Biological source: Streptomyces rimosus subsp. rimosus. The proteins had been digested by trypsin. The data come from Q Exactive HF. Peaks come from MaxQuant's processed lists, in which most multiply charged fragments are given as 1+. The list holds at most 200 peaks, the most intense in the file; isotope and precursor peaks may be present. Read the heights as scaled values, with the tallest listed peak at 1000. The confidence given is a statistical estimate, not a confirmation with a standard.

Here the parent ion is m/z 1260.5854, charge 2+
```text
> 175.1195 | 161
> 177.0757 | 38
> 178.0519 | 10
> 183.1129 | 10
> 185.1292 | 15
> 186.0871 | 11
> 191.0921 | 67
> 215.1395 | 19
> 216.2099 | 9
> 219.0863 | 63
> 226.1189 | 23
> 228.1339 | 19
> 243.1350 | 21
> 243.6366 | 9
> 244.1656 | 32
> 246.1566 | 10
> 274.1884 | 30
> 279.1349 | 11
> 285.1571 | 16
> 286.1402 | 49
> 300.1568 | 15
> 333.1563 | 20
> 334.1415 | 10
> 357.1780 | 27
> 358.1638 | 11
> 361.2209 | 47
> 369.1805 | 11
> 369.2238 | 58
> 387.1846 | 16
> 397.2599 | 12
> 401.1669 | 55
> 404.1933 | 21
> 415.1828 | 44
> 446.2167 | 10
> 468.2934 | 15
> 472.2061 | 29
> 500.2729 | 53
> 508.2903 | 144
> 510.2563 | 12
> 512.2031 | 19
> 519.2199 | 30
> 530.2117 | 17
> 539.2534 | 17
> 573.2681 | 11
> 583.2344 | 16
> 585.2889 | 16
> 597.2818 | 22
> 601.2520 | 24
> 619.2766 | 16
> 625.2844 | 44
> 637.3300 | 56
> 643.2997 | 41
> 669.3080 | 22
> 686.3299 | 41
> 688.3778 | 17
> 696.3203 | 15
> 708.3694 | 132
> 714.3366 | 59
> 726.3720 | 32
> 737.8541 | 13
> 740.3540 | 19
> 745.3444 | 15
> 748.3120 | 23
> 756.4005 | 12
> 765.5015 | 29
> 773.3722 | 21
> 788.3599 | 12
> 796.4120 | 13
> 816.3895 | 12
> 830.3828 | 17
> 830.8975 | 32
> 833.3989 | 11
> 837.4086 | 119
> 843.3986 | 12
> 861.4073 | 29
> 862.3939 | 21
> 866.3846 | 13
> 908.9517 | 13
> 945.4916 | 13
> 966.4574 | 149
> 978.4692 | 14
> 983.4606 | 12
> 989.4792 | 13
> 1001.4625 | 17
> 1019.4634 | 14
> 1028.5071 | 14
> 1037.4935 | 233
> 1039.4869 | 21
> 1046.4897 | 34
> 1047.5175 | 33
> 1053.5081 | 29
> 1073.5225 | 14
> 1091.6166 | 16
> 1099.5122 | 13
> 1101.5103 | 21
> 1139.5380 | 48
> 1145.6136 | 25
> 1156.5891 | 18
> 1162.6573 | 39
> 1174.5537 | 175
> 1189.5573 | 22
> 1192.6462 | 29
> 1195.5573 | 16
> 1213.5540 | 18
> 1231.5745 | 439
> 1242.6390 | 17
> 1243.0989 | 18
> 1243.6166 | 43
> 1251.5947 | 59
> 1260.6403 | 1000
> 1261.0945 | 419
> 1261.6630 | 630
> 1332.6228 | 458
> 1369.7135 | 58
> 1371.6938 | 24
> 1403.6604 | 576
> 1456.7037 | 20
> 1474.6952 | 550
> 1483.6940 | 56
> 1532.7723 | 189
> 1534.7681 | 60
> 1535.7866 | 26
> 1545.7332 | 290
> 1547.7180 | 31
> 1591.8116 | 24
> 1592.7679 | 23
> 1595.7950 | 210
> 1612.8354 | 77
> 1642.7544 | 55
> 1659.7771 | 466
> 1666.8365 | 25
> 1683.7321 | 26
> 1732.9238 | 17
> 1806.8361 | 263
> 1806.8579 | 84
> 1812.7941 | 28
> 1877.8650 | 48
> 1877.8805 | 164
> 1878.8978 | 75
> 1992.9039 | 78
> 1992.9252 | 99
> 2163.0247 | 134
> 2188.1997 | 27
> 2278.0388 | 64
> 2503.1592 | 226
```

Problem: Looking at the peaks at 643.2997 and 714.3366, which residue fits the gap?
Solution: The gap comes to 71.0369. The residue that fits is alanine (A), residue mass 71.0371.

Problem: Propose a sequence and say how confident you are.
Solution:
1) LEDGLDAFNAAATGHAEEAEFSVR [0.99]

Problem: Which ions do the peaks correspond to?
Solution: y1 175.1195, internal-NA 186.0871, a2 215.1395, b2 243.1350, y2 274.1884, internal-DGL 286.1402, internal-LDA 300.1568, internal-AFN 333.1563, internal-DAF 334.1415, internal-GLDA 357.1780, b3 358.1638, y3 361.2209, internal-DGLD 401.1669, internal-AFNA 404.1933, b4 415.1828, y4 508.2903, b5-H2O 510.2563, b6-H2O 625.2844, y5 637.3300, b6 643.2997, b7-H2O 696.3203, y6 708.3694, b7 714.3366, y14++ 737.8541, y15++ 773.3722, y16++ 830.3828, y7 837.4086, b8-H2O 843.3986, b8 861.4073, y8 966.4574, y9 1037.4935, b10 1046.4897, y20++ 1053.5081, b11-H2O 1099.5122, y22++ 1139.5380, y10 1174.5537, y11-H2O 1213.5540, y11 1231.5745, precursor-H2O++ 1251.5947, y12 1332.6228, y13 1403.6604, y14-H2O 1456.7037, y14 1474.6952, b15 1483.6940, y15 1545.7332, y16-NH3 1642.7544, y16 1659.7771, y17 1806.8361, b18 1812.7941, y18 1877.8805, y18 13C 1878.8978, y19 1992.9039, y21 2163.0247, y22 2278.0388

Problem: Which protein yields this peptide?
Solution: Acetyltransferase (SRIMR7_27680, A0ABY3Z6K4), residues 28 to 51.

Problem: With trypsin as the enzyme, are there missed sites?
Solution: No missed sites.

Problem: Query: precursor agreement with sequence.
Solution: Computed m/z 1260.5855, giving -0.1 ppm error.

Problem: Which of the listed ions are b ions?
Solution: b2, b3, b4, b6, b7, b8, b10, b15 and b18.